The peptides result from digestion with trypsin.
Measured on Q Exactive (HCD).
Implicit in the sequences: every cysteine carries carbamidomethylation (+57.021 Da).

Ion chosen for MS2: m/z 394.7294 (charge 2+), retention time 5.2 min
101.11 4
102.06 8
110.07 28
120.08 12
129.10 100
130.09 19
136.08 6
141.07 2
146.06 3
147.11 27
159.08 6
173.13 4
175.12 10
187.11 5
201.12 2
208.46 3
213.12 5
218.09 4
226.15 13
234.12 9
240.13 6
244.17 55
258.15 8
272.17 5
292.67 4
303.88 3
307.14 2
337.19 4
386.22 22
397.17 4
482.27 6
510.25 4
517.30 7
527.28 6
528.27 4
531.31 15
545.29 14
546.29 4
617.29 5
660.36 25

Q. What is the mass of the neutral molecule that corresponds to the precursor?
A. 787.444 Da, obtained as 2 × (m/z − 1.00728).

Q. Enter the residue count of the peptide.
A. Length: 7 residues.

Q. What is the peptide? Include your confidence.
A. KESSLPK
Reliability: 98%
Other contenders: none in contention

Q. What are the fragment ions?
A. 147.11 -> y1 +K, 244.17 -> y2 +P, 531.31 -> y5 +SSL, 660.36 -> y6 +E, 258.15 -> b2 +KE, 545.29 -> b5 +SSL, 129.10 -> y1-H2O, 130.09 -> y1-NH3, 226.15 -> y2-H2O, 240.13 -> b2-H2O, 527.28 -> b5-H2O, 528.27 -> b5-NH3, 101.11 -> a1, 517.30 -> a5, 386.22 -> parent-NH3 2+, 173.13 -> internal SL-CO, 201.12 -> internal SL, 102.06 -> immonium E

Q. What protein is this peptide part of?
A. Apoptotic chromatin condensation inducer in the nucleus (ACIN1, Q9UKV3), residues 812 to 818.

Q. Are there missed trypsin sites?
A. The missed-cleavage count is 1, with no cut after K1.

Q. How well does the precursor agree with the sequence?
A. Theory gives m/z 394.7293; the error is then +0.4 ppm.

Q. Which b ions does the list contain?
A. b2 and b5.